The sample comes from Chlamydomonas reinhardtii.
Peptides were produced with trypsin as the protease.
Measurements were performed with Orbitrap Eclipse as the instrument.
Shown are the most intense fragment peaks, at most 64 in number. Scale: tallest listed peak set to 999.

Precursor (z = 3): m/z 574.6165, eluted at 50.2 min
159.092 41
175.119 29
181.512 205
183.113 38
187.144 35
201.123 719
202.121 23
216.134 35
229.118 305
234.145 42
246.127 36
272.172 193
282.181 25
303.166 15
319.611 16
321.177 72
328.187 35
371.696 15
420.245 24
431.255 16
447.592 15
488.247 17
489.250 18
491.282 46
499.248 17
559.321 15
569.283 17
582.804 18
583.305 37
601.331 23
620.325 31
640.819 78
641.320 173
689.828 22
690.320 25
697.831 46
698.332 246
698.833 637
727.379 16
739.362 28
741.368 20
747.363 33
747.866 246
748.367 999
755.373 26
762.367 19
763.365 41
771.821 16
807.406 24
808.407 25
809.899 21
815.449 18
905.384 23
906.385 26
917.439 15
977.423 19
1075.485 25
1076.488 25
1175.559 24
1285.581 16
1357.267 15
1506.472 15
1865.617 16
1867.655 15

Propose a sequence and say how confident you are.
DLVDDRTTWEAVSSK - 0.99

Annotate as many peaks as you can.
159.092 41 imm W
175.119 29 ?
181.512 205 ?
183.113 38 ?
187.144 35 ?
201.123 719 a2
202.121 23 ?
216.134 35 y2-H2O
229.118 305 b2
234.145 42 y2
246.127 36 ?
272.172 193 ?
282.181 25 ?
303.166 15 y3-H2O
319.611 16 ?
321.177 72 y3
328.187 35 b3
371.696 15 ?
420.245 24 y4
431.255 16 ?
447.592 15 ?
488.247 17 ?
489.250 18 ?
491.282 46 y5
499.248 17 ?
559.321 15 ?
569.283 17 ?
582.804 18 y10++
583.305 37 ?
601.331 23 ?
620.325 31 y6
640.819 78 ?
641.320 173 ?
689.828 22 ?
690.320 25 ?
697.831 46 y12++
698.332 246 ?
698.833 637 ?
727.379 16 ?
739.362 28 ?
741.368 20 ?
747.363 33 y13++
747.866 246 ?
748.367 999 ?
755.373 26 ?
762.367 19 ?
763.365 41 ?
771.821 16 ?
807.406 24 ?
808.407 25 ?
809.899 21 ?
815.449 18 ?
905.384 23 ?
906.385 26 ?
917.439 15 ?
977.423 19 ?
1075.485 25 ?
1076.488 25 ?
1175.559 24 ?
1285.581 16 ?
1357.267 15 ?
1506.472 15 ?
1865.617 16 ?
1867.655 15 ?

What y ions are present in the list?
y2, y3, y4, y5, y6, y10, y12 and y13.